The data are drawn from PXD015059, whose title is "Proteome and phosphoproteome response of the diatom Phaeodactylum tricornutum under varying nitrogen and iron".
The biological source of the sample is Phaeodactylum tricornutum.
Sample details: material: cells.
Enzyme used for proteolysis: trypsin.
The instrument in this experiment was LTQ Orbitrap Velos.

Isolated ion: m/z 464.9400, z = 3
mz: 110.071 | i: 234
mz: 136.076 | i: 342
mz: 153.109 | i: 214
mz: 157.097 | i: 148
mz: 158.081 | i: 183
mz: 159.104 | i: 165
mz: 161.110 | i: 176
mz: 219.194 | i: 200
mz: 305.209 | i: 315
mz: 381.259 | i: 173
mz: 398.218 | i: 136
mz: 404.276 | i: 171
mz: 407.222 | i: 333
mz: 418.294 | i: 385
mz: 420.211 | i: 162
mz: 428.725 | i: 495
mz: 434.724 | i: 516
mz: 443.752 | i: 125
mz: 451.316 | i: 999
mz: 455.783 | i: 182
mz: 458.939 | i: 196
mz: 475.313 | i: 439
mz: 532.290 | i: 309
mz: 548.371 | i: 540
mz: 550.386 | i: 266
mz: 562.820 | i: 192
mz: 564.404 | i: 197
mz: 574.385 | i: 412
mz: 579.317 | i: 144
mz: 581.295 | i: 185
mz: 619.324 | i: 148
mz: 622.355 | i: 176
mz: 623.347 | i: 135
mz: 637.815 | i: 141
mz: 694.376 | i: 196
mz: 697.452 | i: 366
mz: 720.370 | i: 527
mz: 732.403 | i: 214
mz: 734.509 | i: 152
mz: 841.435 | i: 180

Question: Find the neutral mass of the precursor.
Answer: Evaluating 3 × (m/z − 1.00728) gives 1391.798 Da.

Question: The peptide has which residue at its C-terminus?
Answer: R = arginine.

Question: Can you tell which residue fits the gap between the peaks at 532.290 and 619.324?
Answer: The spacing comes out at 87.034. That corresponds to serine (S), residue mass 87.032.

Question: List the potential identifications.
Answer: (+304.21)-VAVVTSPM(+15.99)IR [90%]

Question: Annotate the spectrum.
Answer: 532.29 = y4, 619.32 = y5, 720.37 = y6, 404.28 = b1, 475.31 = b2, 574.39 = b3, 458.94 = p-H2O+++

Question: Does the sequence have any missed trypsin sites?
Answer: There are none.

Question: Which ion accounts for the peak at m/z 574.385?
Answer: mz=574.385; ion=b3; description=the first 3 residues (VAV), charge 1+